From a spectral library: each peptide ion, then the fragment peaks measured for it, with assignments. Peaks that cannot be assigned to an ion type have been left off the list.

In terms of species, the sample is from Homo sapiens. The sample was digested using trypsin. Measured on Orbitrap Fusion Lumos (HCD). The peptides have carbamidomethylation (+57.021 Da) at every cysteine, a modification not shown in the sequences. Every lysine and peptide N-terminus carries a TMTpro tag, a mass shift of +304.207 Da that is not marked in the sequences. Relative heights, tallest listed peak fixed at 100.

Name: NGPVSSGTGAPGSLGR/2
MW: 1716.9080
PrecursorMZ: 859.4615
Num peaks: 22
175.119 20 y1
232.140 14 y2
305.214 22 intact tag
391.262 17 a1
419.257 100 b1
476.279 43 b2
569.304 32 y6-NH3
586.330 66 y6
644.405 22 a4
657.368 11 y7
672.400 41 b4
714.389 14 y8
759.432 21 b5
872.458 25 y10
873.461 25 y10+i
959.490 22 y11
1004.532 11 b8
1046.522 48 y12
1061.556 16 b9
1132.591 47 b10
1242.644 19 y14
1299.664 40 y15
Estimated probability: 99%

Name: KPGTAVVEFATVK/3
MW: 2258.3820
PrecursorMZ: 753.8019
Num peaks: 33
201.123 4 int(TV)
305.214 13 intact tag
327.166 4 int(PGTA)
369.262 28 b1²⁺
426.234 8 int(PGTAV)
451.320 81 y1
496.823 11 b4²⁺
525.301 6 int(PGTAVV)
532.342 65 b5²⁺
550.389 33 y2
581.876 87 b6²⁺
631.410 75 b7²⁺
651.437 55 y3
695.932 100 b8²⁺
704.461 4 y4-H2O
709.521 5 a1
722.474 47 y4
737.517 34 b1
747.800 14 precursor-H2O³⁺
769.465 41 b9²⁺
804.986 21 b10²⁺
846.502 25 b11-H2O²⁺
855.507 8 b11²⁺
856.009 13 b11²⁺+i
869.541 42 y5
896.036 5 b12-H2O²⁺
998.584 40 y6
1063.675 5 b5
1097.652 22 y7
1162.743 5 b6
1196.719 8 y8
1504.875 5 y12-H2O
1522.880 26 y12
Estimated probability: 99%

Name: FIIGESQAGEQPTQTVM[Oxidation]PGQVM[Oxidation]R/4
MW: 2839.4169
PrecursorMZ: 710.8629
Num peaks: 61
159.076 8 int(GE-CO)
171.113 8 int(IG)
175.119 7 y1
181.097 5 int(PT-H2O)
187.071 40 int(GE)
198.087 6 int(SQ-H2O)
199.108 5 int(PT)
212.103 6 int(TQ-H2O)
216.098 24 int(SQ)
230.114 6 int(TQ)
240.098 8 int(EQ-H2O)
256.093 13 int(GES-H2O)
258.109 9 int(EQ)
274.103 4 int(GES)
283.140 5 int(PGQ)
287.135 5 int(SQA)
300.155 7 int(IGE)
309.156 15 int(QPT-H2O)
315.130 8 int(GEQ)
320.182 4 y6-CH4SO²⁺
322.155 5 y2
327.166 16 int(QPT)
352.182 13 y6²⁺
386.167 6 int(QAGE)
393.700 5 y7-CH4SO²⁺
421.223 5 y3
424.289 5 a1
425.699 5 y7²⁺
428.214 9 int(PTQT)
452.283 43 b1
537.372 6 a2
542.305 6 y5-CH4SO
565.367 100 b2
606.303 7 y5
639.357 70 y6-CH4SO
650.457 3 a3
678.451 89 b3
688.836 5 y12²⁺
703.355 70 y6
735.472 51 b4
786.392 35 y7-CH4SO
836.520 7 a5
850.391 28 y7
864.515 54 b5
885.460 11 y8-CH4SO
933.537 13 b6-H2O
949.457 8 y8
951.547 15 b6
986.508 13 y9-CH4SO
1050.506 9 y9
1079.605 7 b7
1080.609 8 b7+i
1114.567 5 y10-CH4SO
1150.642 6 b8
1312.665 9 y12-CH4SO
1313.667 11 y12-CH4SO+i
1336.704 5 b10
1337.707 6 b10+i
1376.665 7 y12
1377.664 10 y12+i
1464.760 7 b11
Estimated probability: 99%

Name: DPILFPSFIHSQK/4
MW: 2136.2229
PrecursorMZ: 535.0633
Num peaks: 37
110.071 11 immonium H
120.081 70 immonium F
167.081 3 int(PS-H2O)
185.092 5 int(PS)
225.098 5 int(HS)
251.150 3 int(IH)
305.214 7 intact tag
314.149 15 int(FPS-H2O)
332.160 20 int(FPS)
393.233 8 y4-H2O²⁺
402.238 31 y4²⁺
416.573 14 y8³⁺
420.241 71 b1
445.244 7 int(LFPS)
451.320 19 y1
458.780 7 y5²⁺
485.251 3 int(SFIH)
517.294 59 b2
532.314 5 y6²⁺
532.816 5 y6²⁺+i
562.354 4 y2-NH3
566.826 4 y7-H2O²⁺
575.830 15 y7²⁺
579.378 18 y2
582.303 7 int(PSFIH)
602.383 27 a3
615.352 10 y8-H2O²⁺
624.357 50 y8²⁺
630.378 100 b3
666.410 49 y3
697.891 14 y9²⁺
715.467 7 a4
743.462 48 b4
785.459 6 y4-H2O
803.469 39 y4
890.531 4 b5
916.553 6 y5
Estimated probability: 99%